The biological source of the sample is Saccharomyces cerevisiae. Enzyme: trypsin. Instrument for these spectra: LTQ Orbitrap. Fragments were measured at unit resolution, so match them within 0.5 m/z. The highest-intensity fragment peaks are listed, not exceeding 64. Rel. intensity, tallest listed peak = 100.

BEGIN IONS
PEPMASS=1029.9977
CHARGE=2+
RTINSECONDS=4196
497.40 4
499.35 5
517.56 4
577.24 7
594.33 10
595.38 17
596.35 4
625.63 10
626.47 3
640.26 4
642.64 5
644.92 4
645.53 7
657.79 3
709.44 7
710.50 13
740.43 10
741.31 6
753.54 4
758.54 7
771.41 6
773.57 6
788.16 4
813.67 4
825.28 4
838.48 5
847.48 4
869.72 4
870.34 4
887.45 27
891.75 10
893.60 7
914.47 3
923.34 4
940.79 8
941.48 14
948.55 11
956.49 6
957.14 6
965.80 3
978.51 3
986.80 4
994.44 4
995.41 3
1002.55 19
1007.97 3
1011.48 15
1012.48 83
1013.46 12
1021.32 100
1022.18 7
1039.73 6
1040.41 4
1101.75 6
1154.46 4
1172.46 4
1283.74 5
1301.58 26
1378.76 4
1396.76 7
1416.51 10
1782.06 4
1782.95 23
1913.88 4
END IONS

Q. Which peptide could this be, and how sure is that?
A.
- QQQEEDEAVDEIKQEIK (99%)

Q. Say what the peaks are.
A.
ion	m/z
b4-NH3	497.40
y4-H2O	499.35
y4	517.56
y5	645.53
b6-H2O	740.43
y6	758.54
y13²⁺	773.57
y7-H2O	869.72
b7-NH3	870.34
b7 or y7	887.45
b8-NH3	941.48
y8	1002.55
parent-H2O²⁺	1021.32
b9-NH3	1040.41
y9	1101.75
b10-H2O	1154.46
b10	1172.46
b11	1301.58
b12-H2O	1396.76
y12	1416.51
b15-NH3	1782.95
y16-NH3	1913.88

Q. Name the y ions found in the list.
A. y4, y5, y6, y8, y9, y12 and y13.

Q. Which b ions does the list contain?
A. b10 and b11.

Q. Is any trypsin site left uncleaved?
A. 1 left uncut: after K13.